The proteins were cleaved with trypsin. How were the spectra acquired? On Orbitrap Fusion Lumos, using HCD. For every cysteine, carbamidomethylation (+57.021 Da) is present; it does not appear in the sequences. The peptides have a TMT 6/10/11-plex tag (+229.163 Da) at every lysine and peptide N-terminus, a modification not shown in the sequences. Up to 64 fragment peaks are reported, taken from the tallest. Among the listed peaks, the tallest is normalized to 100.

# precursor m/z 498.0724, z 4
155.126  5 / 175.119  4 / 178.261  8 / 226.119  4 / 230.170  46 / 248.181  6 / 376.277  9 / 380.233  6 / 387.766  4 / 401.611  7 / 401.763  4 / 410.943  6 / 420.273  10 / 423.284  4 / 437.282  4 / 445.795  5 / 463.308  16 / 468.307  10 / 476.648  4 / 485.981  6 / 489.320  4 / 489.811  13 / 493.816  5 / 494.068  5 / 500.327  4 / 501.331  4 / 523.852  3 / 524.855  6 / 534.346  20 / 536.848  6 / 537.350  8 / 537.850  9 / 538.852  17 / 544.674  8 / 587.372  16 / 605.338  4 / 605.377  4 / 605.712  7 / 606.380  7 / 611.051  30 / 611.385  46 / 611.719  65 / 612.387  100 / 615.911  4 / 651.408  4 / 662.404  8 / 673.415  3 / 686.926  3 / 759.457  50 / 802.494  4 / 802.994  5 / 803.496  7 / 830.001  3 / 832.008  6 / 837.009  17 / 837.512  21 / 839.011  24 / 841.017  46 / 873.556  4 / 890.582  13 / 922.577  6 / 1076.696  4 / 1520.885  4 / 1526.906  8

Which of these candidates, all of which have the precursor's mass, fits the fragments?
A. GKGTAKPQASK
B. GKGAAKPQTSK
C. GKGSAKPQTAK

Answer A: GKGTAKPQASK.

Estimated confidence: confident, 99%
What each peak is: whole tag at 230.170; y1 at 376.277; y5^2+ at 380.233; b4^2+ at 401.763; b6^3+ at 410.943; b5^2+ at 437.282; y2 at 463.308; b8^3+ at 485.981; prec-NH3^4+ at 493.816; prec-NH3^4+ iso1 at 494.068; y3 at 534.346; b6^2+ at 615.911; y4 at 662.404; y9^2+ at 673.415; y5 at 759.457; b5 at 873.556